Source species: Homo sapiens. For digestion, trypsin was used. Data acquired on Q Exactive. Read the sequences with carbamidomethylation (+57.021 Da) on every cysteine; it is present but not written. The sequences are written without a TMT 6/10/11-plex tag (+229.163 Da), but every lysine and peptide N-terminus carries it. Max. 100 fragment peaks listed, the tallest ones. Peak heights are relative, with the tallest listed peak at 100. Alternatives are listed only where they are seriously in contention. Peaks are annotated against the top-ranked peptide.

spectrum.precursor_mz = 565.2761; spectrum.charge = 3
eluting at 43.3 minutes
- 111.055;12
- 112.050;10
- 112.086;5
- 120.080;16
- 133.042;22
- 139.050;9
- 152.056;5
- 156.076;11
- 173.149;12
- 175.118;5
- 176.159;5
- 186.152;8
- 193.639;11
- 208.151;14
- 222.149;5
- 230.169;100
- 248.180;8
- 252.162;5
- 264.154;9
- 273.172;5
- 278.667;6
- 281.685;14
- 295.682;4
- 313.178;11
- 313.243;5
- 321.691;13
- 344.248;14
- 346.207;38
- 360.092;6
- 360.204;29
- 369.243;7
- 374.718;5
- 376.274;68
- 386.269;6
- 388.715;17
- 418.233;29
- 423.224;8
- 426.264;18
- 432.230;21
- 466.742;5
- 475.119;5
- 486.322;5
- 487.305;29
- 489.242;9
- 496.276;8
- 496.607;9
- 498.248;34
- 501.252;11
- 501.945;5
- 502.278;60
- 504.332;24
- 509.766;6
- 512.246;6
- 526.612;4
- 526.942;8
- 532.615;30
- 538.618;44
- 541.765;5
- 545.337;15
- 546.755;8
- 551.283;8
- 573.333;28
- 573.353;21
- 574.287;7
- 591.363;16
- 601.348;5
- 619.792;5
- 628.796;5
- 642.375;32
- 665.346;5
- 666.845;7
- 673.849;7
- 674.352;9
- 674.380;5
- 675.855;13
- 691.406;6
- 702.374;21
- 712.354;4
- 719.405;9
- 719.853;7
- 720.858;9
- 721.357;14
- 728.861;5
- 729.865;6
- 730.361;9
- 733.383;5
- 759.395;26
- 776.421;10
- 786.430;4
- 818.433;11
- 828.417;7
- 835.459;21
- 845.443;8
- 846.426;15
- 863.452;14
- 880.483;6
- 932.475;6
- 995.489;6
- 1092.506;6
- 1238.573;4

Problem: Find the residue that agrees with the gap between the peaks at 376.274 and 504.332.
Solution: Difference 128.058, in line with glutamine (Q) (residue mass 128.059).

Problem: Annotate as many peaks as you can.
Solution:
112.086,imm(R-NH3)
120.080,imm(F)
133.042,imm(C(cam))
193.639,b1^2
222.149,b2^2
230.169,cleaved tag
295.682,b3^2
360.204,b4^2
376.274,y1
386.269,b1
388.715,b5^2
423.224,b6-H2O^2
426.264,b2-NH3
432.230,b6^2
486.322,y2-H2O
487.305,y2-NH3
504.332,y2
512.246,b7^2
532.615,parent-H3PO4^3
546.755,b8-H3PO4^2
573.333,b3-NH3
573.353,y3-H3PO4
691.406,a4
702.374,b4-NH3
719.405,b4
733.383,y4-H3PO4
759.395,b5-NH3
776.421,b5
835.459,a6
845.443,b6-H2O
846.426,b6-NH3
863.452,b6
1092.506,b8-H3PO4

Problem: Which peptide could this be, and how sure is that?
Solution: RGFEGSCS[Phospho]QK, almost certain

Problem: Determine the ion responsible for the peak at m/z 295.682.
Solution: That peak, m/z 295.682, is b3^2: the first 3 residues (RGF), charge 2+.

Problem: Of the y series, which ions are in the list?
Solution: y1 and y2.

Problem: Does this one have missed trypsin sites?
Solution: Yes; the enzyme missed 1, after R1.

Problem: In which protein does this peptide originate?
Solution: 17S U2 SnRNP complex component HTATSF1 (HTATSF1, O43719), residues 474 to 483.